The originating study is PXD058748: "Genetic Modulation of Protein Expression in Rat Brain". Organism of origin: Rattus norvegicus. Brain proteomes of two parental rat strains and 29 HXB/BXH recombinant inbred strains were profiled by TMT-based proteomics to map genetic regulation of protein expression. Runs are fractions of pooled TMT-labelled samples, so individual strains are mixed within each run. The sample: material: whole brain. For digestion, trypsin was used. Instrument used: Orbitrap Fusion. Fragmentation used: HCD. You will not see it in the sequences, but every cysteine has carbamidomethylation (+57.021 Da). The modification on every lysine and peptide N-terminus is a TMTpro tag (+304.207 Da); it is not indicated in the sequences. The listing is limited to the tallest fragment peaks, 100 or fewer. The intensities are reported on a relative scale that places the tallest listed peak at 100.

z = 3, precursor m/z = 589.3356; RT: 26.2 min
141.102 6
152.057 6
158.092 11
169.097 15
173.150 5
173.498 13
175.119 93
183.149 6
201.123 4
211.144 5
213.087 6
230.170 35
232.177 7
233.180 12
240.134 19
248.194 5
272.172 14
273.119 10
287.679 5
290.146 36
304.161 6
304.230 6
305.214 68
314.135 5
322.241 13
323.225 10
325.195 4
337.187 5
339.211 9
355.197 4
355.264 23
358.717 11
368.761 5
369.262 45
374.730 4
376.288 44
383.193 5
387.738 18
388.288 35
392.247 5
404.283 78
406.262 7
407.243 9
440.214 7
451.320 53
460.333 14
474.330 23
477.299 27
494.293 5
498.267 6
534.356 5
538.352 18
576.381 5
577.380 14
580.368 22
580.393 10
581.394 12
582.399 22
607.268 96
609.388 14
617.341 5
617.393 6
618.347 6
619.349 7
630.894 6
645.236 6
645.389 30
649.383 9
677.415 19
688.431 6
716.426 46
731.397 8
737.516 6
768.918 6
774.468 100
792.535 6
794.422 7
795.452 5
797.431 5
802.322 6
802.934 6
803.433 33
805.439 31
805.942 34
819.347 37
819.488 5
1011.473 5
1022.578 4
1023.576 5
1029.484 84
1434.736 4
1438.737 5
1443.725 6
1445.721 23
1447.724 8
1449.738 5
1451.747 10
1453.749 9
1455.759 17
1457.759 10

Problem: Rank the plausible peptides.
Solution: KPLPDTSEDR
Confidence: 99%

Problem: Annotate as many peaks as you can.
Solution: 158.09 is y1-NH3, 175.12 is y1, 273.12 is y2-NH3, 290.15 is y2, 305.21 is intact tag, 314.14 is int PDT, 369.26 is b1++, 474.33 is b3++, 580.37 is b5++, 607.27 is y5, 630.89 is b6++, 645.24 is int PDTSED, 737.52 is b1, 802.32 is y7-NH3, 819.35 is y7, 1011.47 is y9-H2O, 1029.48 is y9